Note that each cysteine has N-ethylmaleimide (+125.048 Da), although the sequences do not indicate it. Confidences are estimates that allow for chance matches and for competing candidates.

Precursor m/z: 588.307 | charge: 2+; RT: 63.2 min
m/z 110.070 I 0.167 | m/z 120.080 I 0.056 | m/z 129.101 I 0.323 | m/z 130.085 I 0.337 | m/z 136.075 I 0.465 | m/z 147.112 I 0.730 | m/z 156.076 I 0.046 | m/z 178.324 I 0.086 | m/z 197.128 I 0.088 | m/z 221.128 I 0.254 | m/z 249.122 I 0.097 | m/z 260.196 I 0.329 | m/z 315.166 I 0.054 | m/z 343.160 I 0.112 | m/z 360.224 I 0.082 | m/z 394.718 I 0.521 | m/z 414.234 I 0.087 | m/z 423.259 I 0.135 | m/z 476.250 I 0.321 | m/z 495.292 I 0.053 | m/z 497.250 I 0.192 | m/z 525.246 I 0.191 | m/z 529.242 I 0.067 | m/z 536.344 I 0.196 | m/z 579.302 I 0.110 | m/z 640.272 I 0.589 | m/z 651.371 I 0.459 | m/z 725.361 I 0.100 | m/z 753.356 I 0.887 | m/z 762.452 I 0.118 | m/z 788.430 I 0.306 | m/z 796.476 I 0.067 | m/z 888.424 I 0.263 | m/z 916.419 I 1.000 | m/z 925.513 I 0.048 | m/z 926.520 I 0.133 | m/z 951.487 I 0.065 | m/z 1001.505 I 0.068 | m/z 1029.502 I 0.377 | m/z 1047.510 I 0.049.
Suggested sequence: (pyro)-QLYHDLYLK (confidence 0.99)
Molecular formula: C57H82N12O15; Calculated monoisotopic mass: 1174.6023 Da; Explained intensity: 86%; Cleavages seen: 7 of 8; Order taken from the database: Q1-L2
Ions assigned: 110.070 -> imm. H, 129.101 -> y1-H2O, 130.085 -> y1-NH3, 136.075 -> imm. Y, 147.112 -> y1, 197.128 -> a2, 260.196 -> y2, 394.718 -> y6^2+, 423.259 -> y3, 476.250 -> y7^2+, 497.250 -> a4, 525.246 -> b4, 529.242 -> int. LYHD, 536.344 -> y4, 579.302 -> precursor-H2O^2+, 640.272 -> b5, 651.371 -> y5, 725.361 -> a6, 753.356 -> b6, 788.430 -> y6, 888.424 -> a7, 916.419 -> b7, 951.487 -> y7, 1001.505 -> a8, 1029.502 -> b8

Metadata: The study's record names Yarrowia lipolytica and Rhodotorula toruloides. Conditions of this sample: strain: IFO0880; material: cells; method: label-free data-dependent acquisition, Orbitrap Fusion Lumos. Protease for the digest: trypsin. The fragments were produced by HCD.